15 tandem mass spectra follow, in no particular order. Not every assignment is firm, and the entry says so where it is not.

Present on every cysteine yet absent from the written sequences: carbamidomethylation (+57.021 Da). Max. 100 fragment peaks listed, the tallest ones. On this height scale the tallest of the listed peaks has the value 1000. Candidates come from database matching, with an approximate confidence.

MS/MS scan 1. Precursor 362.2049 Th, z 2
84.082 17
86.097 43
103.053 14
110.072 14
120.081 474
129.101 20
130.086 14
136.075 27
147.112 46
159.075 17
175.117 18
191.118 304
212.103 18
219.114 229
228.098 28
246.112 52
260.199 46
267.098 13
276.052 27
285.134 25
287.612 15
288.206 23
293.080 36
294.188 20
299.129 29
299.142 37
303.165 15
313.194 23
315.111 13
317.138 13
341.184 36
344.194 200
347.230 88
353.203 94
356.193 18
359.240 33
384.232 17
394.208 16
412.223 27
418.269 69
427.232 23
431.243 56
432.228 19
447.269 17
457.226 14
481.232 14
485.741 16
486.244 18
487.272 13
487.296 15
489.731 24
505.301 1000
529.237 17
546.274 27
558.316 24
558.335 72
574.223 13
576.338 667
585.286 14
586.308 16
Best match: FASASIK
P(correct): 0.90
Peaks accounted for:
imm(K-NH3): 84.082
imm(L/I): 86.097
imm(F): 120.081
y1-H2O: 129.101
y1-NH3: 130.086
y1: 147.112
a2: 191.118
b2: 219.114
y2: 260.199
y3: 347.230
p-H2O++: 353.203
y4: 418.269
y5: 505.301
y6: 576.338

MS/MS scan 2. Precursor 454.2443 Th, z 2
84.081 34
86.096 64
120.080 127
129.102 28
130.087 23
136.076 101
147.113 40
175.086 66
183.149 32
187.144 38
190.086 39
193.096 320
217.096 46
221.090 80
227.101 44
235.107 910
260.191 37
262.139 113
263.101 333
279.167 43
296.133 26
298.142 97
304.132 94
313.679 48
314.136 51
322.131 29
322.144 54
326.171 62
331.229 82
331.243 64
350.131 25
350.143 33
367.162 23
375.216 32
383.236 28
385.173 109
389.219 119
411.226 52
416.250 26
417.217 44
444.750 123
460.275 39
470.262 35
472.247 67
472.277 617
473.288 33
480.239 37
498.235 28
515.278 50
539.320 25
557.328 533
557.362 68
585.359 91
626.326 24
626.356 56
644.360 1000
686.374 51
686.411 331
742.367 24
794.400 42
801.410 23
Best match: unidentified

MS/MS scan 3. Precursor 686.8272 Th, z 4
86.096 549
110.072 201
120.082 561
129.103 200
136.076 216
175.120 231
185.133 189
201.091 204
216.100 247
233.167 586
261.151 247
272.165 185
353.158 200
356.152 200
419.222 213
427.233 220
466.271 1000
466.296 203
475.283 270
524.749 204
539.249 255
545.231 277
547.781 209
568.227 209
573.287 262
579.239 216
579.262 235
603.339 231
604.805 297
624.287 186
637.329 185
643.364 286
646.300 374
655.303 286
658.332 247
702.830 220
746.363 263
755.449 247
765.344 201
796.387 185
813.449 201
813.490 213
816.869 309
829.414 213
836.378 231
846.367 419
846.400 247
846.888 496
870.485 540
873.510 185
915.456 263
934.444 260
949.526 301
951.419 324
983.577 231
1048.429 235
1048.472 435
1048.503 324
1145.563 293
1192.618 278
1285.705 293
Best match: no reliable match

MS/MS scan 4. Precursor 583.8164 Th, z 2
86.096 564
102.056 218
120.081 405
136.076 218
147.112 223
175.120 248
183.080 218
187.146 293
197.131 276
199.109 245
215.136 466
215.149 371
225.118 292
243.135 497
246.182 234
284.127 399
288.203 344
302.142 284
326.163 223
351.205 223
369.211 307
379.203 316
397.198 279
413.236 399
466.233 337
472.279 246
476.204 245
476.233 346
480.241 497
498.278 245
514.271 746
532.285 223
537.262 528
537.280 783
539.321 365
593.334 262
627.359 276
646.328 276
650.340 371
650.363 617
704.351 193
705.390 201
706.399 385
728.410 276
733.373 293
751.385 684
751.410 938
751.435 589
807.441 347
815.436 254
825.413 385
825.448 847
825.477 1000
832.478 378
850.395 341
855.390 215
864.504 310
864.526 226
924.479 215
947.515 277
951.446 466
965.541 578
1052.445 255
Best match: not identified

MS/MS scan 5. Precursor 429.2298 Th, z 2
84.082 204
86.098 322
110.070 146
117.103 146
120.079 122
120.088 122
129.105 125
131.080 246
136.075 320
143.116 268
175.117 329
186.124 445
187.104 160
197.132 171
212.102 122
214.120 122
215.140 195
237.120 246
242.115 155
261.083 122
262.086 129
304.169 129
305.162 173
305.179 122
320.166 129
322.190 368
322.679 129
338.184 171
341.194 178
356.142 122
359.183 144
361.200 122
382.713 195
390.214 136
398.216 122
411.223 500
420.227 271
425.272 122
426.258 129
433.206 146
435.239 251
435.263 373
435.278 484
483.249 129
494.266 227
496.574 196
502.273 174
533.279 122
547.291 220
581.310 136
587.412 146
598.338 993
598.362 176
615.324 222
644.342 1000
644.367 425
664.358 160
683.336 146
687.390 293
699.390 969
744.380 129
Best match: GTTYIFR
P(correct): 0.85
Also possible: none of these, probability 0.15
Protein match: Receptor-type tyrosine-protein phosphatase F (PTPRF, P10586)
Peaks accounted for:
imm(L/I): 86.098
imm(F): 120.079
a2: 131.080
imm(Y): 136.075
y1: 175.117
b3-H2O: 242.115
y2-NH3: 305.162
y2: 322.190
y5-H2O++: 341.194
p-H2O++: 420.227
y3: 435.278
y4-NH3: 581.310
y4: 598.338
b6: 683.336
y5: 699.390

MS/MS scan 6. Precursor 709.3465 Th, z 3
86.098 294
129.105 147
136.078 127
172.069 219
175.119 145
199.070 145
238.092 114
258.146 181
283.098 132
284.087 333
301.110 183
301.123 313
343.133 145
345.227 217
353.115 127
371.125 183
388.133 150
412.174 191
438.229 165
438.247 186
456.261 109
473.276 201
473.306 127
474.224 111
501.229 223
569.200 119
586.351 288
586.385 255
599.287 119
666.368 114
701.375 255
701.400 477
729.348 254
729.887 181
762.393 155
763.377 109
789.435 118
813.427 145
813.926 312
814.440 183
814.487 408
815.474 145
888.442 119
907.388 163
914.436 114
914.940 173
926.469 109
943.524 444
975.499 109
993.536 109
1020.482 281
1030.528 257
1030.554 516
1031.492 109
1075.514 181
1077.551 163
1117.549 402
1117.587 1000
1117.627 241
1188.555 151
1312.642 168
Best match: no confident match

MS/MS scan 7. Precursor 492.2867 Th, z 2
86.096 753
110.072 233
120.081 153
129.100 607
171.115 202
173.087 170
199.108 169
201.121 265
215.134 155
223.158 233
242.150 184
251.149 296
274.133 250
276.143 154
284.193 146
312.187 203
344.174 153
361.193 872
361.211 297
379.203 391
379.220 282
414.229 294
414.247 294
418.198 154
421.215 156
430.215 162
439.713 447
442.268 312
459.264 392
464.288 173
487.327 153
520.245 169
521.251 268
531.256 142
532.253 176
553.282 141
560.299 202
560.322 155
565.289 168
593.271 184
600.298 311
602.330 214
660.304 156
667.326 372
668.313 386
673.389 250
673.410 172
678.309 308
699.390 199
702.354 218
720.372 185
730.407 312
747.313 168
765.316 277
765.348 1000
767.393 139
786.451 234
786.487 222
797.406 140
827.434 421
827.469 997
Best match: unidentified

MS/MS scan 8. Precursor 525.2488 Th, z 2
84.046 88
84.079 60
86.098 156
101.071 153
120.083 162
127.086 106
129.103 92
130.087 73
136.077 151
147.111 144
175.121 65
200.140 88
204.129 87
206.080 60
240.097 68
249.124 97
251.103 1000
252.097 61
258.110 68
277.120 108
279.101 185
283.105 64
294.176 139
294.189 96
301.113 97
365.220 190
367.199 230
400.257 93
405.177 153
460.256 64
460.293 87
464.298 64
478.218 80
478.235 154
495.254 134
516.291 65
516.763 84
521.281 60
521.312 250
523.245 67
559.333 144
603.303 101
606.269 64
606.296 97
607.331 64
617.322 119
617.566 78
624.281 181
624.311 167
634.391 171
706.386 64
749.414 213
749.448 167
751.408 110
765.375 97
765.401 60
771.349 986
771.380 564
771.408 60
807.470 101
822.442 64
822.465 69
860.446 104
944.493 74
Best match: unknown

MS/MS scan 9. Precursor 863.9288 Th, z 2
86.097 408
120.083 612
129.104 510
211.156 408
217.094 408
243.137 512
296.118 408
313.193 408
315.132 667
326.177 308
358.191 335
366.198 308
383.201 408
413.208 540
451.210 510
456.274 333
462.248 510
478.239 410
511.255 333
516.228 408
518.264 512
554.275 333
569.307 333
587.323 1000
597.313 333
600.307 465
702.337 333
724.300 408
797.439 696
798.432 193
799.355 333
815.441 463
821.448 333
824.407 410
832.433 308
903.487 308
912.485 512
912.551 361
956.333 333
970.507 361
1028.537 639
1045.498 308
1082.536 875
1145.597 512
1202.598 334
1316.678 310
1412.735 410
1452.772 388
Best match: EGGAMAAARDPPEVSLR
P(correct): 0.55
Also possible: AAVRAAYEAFCRWR, probability 0.10; none of these, probability 0.35
Peaks accounted for (best match):
imm(L/I): 86.097
b4: 315.132
y11-NH3++: 597.313
y7: 797.439
y8: 912.485
y13: 1412.735

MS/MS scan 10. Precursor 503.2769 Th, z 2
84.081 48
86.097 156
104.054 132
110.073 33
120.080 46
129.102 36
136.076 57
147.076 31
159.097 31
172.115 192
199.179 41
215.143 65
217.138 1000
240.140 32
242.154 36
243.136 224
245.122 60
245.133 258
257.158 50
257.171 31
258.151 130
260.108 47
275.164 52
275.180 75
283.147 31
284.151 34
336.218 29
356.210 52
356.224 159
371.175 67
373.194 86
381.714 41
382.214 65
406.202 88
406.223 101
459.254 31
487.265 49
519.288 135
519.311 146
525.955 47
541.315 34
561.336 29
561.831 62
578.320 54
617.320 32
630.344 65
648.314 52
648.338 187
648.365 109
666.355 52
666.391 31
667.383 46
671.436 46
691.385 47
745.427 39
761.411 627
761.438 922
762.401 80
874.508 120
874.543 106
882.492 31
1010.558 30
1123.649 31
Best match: MILEIMQK
P(correct): 0.60
Also possible: none of these, probability 0.40
Peaks accounted for:
imm(K-NH3): 84.081
imm(L/I): 86.097
imm(M): 104.054
y1-H2O: 129.102
a2: 217.138
b2: 245.133
IMQ internal: 373.194
b4: 487.265
y4: 519.288
y5: 648.338
y6: 761.411
y7: 874.508

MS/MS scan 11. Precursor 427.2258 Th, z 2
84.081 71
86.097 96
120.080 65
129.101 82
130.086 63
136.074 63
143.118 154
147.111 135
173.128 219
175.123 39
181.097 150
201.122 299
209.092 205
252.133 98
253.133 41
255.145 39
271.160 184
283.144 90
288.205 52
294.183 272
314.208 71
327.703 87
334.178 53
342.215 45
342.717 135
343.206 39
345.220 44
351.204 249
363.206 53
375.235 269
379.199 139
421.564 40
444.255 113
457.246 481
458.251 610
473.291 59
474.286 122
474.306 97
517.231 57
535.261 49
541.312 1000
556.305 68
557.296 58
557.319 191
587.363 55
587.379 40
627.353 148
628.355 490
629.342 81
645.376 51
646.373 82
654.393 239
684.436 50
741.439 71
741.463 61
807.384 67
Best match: no peptide assigned

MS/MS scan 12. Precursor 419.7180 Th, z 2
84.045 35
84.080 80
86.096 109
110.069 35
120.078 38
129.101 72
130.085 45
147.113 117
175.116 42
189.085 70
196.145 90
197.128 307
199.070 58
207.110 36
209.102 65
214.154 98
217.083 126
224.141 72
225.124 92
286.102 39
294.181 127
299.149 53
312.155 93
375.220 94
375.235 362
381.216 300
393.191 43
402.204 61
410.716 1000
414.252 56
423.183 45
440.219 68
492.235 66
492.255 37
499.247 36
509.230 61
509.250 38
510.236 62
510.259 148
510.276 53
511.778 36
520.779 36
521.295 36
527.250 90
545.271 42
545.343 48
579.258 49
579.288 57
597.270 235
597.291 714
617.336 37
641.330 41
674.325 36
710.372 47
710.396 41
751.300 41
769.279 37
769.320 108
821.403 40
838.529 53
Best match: QLSESFK
P(correct): 0.95
Protein match: FACT complex subunit SSRP1 (SSRP1, Q08945)
Peaks accounted for:
imm(E-H2O): 84.045
imm(K-NH3): 84.080
imm(L/I): 86.096
y1-H2O: 129.101
y1-NH3: 130.085
y1: 147.113
SE-H2O internal: 199.070
a2: 214.154
SE internal: 217.083
b2-H2O: 224.141
b2-NH3: 225.124
y2: 294.181
y5++: 299.149
b3-NH3: 312.155
y3: 381.216
p-H2O++: 410.716
b4-H2O: 440.219
y4: 510.259
b5-H2O: 527.250
y5-H2O: 579.288
y5: 597.291
b6-H2O: 674.325
y6: 710.372

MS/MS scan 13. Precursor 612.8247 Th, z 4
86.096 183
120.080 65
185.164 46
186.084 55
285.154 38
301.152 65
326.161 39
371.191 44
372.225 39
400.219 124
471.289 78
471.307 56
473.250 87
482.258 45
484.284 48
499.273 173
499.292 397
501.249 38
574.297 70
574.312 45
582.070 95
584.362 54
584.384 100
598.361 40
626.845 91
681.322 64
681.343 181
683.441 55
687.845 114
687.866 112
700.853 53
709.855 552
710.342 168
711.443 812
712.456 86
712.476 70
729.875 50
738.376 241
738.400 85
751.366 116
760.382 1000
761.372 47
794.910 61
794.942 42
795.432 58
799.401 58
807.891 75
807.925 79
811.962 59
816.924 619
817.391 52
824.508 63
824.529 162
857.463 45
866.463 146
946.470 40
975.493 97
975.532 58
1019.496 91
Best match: unassigned

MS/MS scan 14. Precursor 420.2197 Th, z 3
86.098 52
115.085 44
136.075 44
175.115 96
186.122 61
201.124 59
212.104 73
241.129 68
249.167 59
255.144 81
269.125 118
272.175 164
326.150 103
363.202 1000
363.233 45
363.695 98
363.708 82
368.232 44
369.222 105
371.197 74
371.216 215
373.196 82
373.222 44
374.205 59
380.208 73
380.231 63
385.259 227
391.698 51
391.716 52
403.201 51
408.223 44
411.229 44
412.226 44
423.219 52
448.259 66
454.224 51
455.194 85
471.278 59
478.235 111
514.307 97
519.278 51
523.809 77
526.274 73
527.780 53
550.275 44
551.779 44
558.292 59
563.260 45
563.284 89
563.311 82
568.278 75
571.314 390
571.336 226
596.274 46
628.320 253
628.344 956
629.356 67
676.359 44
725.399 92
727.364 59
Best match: unassigned

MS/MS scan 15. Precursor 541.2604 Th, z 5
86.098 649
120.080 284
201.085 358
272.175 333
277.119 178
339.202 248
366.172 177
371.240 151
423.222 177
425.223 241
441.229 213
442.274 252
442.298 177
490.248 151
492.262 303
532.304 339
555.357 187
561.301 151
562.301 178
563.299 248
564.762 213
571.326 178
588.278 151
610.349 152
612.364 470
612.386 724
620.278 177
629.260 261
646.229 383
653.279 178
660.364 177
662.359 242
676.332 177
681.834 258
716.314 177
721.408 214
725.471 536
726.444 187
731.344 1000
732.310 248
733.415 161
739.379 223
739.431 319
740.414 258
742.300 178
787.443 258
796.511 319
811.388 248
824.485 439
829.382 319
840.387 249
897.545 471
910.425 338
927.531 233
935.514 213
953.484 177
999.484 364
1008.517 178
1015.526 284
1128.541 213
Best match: unknown

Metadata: Organism(s): Homo sapiens. The sample was digested using trypsin. The instrument was TripleTOF 5600.